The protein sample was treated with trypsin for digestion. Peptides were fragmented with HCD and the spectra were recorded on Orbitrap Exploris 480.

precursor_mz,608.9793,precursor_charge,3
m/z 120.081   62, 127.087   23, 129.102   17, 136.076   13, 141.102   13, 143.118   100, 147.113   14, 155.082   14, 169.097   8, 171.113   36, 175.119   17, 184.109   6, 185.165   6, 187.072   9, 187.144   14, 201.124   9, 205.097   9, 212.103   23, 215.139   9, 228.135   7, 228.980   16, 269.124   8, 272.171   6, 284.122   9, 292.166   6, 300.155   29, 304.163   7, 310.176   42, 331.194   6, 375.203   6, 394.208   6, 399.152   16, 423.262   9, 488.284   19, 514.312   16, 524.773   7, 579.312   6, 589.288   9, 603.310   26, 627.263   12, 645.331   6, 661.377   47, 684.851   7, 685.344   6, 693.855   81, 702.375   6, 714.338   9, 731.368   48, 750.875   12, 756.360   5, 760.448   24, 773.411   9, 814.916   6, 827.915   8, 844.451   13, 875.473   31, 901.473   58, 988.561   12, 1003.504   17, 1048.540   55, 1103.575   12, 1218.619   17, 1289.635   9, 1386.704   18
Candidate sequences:
1. GLGPNPADDLDVFNRPK | secure
Modifications: none; Molecular formula: C80H125N23O26; Cleavages seen: 13 of 16; Measured neutral mass: 1823.916 Da; Residues the ladder does not order: G1-L2, N14-P16
Fragment matches: imm F at 120.081 | internal GP-CO at 127.087 | y1-H2O at 129.102 | internal PA-CO at 141.102 | a2 at 143.118 | y1 at 147.113 | internal GP at 155.082 | internal PA at 169.097 | b2 at 171.113 | internal PN-CO at 184.109 | internal AD at 187.072 | internal PN at 212.103 | b3 at 228.135 | internal GPN at 269.124 | y5 2+ at 331.194 | internal PADD at 399.152 | y4 at 514.312 | precursor-NH3 3+ at 603.310 | internal PADDLD at 627.263 | y11 2+ at 645.331 | y5 at 661.377 | y12-H2O 2+ at 684.851 | y12-NH3 2+ at 685.344 | y12 2+ at 693.855 | y13 2+ at 750.875 | y6 at 760.448 | y15 2+ at 827.915 | y7 at 875.473 | y8 at 988.561 | y9 at 1103.575 | y10 at 1218.619 | y11 at 1289.635 | y12 at 1386.704